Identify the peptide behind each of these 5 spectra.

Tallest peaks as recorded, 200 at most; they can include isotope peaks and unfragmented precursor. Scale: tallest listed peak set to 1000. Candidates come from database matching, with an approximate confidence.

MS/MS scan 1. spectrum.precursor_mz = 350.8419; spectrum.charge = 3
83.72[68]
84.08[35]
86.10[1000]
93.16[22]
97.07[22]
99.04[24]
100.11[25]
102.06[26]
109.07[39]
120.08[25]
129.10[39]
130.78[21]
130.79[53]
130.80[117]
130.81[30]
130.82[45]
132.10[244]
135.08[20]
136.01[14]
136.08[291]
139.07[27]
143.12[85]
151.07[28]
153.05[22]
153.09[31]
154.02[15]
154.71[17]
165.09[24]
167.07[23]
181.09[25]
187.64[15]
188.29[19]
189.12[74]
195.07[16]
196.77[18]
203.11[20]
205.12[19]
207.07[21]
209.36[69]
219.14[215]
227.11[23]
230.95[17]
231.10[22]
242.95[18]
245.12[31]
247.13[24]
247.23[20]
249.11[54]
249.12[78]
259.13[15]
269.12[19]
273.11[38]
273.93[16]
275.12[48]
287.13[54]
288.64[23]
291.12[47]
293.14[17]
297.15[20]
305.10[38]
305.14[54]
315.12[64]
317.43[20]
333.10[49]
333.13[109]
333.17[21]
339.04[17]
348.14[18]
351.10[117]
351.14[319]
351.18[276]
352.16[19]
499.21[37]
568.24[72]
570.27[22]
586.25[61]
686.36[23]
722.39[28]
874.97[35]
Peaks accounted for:
ion	m/z
y1 +L	132.10
y2 +G	189.12
b2 +HH	275.12
b4 +SH	499.21
b5 +S	586.25
b5-H2O	568.24
a2	247.13
imm L/I	86.10
imm Y	136.08
Putative IDs:
  HHSHSYIGL - 0.98
Elemental formula: C47H67N15O13
Bonds covered: 5 of 8
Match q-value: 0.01
Protein: Inactive histone-lysine N-methyltransferase 2E (KMT2E, Q8IZD2)

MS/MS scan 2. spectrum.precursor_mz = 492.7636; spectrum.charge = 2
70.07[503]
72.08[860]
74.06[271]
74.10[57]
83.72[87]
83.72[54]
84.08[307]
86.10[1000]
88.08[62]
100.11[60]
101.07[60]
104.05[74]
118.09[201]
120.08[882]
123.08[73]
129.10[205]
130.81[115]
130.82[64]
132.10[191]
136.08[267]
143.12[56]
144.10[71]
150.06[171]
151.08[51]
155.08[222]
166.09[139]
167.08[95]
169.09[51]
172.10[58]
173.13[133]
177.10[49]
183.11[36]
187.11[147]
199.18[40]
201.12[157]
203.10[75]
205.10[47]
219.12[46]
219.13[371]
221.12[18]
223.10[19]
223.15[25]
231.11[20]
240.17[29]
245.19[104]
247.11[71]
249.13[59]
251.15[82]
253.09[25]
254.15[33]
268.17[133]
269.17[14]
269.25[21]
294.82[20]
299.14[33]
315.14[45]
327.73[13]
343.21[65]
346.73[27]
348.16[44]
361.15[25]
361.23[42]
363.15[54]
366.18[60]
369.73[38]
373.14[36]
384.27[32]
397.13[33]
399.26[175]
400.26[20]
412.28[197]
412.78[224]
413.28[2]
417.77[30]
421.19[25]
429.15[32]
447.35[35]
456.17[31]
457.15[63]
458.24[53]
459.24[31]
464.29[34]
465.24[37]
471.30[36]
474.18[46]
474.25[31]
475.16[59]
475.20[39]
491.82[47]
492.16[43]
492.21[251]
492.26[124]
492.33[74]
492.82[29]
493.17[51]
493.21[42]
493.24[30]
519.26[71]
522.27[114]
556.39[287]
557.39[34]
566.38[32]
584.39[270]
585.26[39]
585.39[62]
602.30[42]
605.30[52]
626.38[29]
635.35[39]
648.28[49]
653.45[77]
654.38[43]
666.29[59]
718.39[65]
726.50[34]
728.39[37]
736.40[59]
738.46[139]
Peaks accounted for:
ion	m/z
y1 +M	150.06
y2 +V	249.13
b2 +IH	251.15
b3 +D	366.18
b4 +V	465.24
b5 +G	522.27
b6 +I	635.35
b7 +T	736.40
b7-H2O	718.39
a2	223.15
imm V	72.08
imm T	74.06
imm L/I	86.10
imm M	104.05
Putative IDs:
  IHDVGITVM - 0.99
Elemental formula: C43H73N11O13S
Bonds covered: 7 of 8
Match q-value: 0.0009
Protein: Armadillo repeat-containing X-linked protein 5 (ARMCX5, Q6P1M9)

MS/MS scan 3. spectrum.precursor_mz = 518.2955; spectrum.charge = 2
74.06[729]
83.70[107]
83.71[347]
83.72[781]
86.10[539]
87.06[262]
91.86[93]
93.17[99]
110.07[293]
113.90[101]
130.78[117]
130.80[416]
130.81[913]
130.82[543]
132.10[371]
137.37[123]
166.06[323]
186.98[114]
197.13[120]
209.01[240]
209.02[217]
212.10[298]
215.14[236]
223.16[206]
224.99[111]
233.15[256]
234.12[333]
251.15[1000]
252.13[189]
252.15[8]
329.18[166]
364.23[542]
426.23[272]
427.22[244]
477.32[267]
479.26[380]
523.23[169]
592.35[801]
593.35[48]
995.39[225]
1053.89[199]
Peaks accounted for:
ion	m/z
y1 +L	132.10
y2 +T	233.15
b2 +IH	251.15
b3 +L	364.23
b4 +I	477.32
b5 +D	592.35
y2-H2O	215.14
y3-H2O	329.18
y4-H2O	426.23
y4-NH3	427.22
a2	223.16
int. PN	212.10
int. HLID	479.26
imm T	74.06
imm L/I	86.10
imm N	87.06
imm H	110.07
b2 M+1	252.15
b5 M+1	593.35
Putative IDs:
  IHLIDPNTL - 0.99
Elemental formula: C47H78N12O14
Bonds covered: 6 of 8
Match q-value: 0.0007
Protein: 60S ribosomal export protein NMD3 (NMD3, Q96D46)

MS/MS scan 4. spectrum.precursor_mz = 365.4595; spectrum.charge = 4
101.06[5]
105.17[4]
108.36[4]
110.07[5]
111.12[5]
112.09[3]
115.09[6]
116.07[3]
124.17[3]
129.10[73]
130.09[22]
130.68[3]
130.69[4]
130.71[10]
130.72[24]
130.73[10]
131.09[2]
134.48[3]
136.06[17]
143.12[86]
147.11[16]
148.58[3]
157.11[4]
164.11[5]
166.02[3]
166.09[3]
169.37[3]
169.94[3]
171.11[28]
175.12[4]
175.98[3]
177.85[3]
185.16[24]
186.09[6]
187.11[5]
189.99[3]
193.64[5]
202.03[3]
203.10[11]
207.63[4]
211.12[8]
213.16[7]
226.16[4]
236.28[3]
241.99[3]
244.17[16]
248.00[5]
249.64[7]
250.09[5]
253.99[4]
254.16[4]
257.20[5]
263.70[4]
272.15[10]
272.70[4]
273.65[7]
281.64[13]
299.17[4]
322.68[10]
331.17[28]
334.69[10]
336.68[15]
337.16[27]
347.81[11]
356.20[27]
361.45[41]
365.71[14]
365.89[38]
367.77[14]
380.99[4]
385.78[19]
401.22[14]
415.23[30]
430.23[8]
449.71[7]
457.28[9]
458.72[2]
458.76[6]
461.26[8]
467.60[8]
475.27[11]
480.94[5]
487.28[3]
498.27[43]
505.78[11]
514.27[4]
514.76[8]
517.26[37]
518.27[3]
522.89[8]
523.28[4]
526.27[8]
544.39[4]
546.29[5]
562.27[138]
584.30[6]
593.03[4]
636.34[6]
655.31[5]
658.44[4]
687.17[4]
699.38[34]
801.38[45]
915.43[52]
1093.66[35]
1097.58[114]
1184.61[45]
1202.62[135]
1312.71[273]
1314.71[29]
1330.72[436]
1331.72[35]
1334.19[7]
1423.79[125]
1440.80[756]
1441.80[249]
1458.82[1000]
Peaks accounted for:
ion	m/z
y1 +K	147.11
y4 +LRK	544.39
y4(2+)	272.70
y5 +N	658.44
y7(2+) +EE	458.76
b2(2+) +RR	157.11
b3(2+) +T	207.63
b4(2+) +E	272.15
b5(2+) +E	336.68
b6 +E	801.38
b7 +N	915.43
b8(2+) +L	514.76
b9 +R	1184.61
b10 +K	1312.71
y1-H2O	129.10
y1-NH3	130.09
y2-H2O	257.20
b4-NH3	526.27
b5-NH3	655.31
b7-NH3(2+)	449.71
b9-NH3(2+)	584.30
precursor	1458.82
imm R-NH3	112.09
Putative IDs:
  RRTEEENLRKK - 0.90
Elemental formula: C59H107N23O20
Bonds covered: 9 of 10
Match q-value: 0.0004
Protein: Cellular tumor antigen p53 (TP53, P04637)

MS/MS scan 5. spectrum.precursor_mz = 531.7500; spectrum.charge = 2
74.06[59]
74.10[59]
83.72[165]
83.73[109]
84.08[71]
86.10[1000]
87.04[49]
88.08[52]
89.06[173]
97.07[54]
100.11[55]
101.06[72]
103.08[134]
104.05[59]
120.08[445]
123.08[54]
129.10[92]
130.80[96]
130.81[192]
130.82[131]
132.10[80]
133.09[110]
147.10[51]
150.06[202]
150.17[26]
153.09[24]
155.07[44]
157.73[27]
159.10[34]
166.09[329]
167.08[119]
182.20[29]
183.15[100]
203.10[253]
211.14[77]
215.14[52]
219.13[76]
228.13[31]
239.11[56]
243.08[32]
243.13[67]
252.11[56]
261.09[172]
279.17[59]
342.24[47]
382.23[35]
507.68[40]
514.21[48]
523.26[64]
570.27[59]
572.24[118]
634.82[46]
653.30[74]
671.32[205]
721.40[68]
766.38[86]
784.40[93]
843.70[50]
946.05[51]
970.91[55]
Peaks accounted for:
ion	m/z
y1 +M	150.06
b2 +TH	239.11
b5 +ADF	572.24
b6 +V	671.32
b7 +L	784.40
y2-H2O	261.09
b6-H2O	653.30
b7-H2O	766.38
a1	74.06
int. LE-CO	215.14
int. LE	243.13
imm L/I	86.10
imm M	104.05
imm F	120.08
Putative IDs:
  THADFVLEM - 0.99
Elemental formula: C47H71N11O15S
Bonds covered: 5 of 8
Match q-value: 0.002
Protein: Neurolysin, mitochondrial (NLN, Q9BYT8)

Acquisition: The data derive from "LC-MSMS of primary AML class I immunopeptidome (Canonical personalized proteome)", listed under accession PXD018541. The material is from Homo sapiens. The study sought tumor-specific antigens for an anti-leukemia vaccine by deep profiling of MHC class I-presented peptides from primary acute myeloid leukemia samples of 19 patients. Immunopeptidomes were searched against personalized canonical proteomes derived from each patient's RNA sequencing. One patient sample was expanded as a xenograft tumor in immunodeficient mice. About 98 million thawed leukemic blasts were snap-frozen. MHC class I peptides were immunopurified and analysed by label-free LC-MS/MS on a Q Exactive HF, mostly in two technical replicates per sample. Sample preparation did not include digestion with a protease. The experiment used Q Exactive HF as its mass spectrometer.